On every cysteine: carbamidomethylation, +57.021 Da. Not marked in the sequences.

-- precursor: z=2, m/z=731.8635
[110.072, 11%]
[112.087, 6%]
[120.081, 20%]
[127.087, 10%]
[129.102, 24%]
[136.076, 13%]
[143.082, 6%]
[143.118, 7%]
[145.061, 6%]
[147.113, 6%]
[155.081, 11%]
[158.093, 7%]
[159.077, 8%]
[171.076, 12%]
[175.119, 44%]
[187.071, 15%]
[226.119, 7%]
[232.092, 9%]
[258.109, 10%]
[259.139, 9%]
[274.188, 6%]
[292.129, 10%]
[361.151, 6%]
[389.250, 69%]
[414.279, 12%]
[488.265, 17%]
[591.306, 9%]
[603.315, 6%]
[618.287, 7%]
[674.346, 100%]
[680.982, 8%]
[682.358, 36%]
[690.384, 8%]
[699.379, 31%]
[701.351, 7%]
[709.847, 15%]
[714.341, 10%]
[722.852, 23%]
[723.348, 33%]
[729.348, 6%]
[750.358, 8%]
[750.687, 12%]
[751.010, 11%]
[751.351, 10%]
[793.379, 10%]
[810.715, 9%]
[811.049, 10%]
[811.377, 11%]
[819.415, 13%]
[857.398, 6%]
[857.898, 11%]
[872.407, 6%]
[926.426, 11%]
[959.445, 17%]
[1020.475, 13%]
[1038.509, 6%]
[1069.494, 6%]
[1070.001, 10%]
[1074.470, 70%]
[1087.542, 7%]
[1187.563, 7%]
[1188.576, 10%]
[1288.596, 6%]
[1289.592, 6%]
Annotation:
- 112.09: Imm-R-NH3
- 143.08: internal AA
- 158.09: y1-NH3
- 159.08: a2
- 175.12: y1
- 187.07: b2
- 258.11: b3
- 259.14: y2-NH3
- 389.25: y3
- 488.27: y8^2
- 591.31: y5
- 603.32: y10^2
- 674.35: y12^2
- 690.38: y6
- 722.85: precursor-H2O^2
- 723.35: precursor-NH3^2
- 819.42: y7
- 872.41: b8
- 959.45: b9
- 1074.47: b10
- 1087.54: y9-NH3
- 1187.56: b11
- 1188.58: y10-NH3
- 1288.60: b12
- 1289.59: b12 iso1
Proposed peptide: DAATEREVSDLTR - 99%
Formula: C58H99N19O25
Monoisotopic mass: 1461.7059 Da
Mass error: +4.4 ppm
Bond coverage: 11 of 12
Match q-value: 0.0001
Taxon: Homo sapiens
Stretches of unproven order: T4-E5

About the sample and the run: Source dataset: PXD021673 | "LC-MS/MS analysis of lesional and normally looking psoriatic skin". The sample analysed here came from Homo sapiens. Punch biopsies homogenised in liquid nitrogen, SDC lysis with TCEP/chloroacetamide, trypsin digestion, SDB-RPS StageTip cleanup; nano-LC on C18 column (55 min gradient), Q Exactive Plus DDA with HCD, label-free MaxQuant quantification. The sample: material: healthy skin; clinical group: healthy volunteer. Digested with trypsin. The data were collected using HCD fragmentation.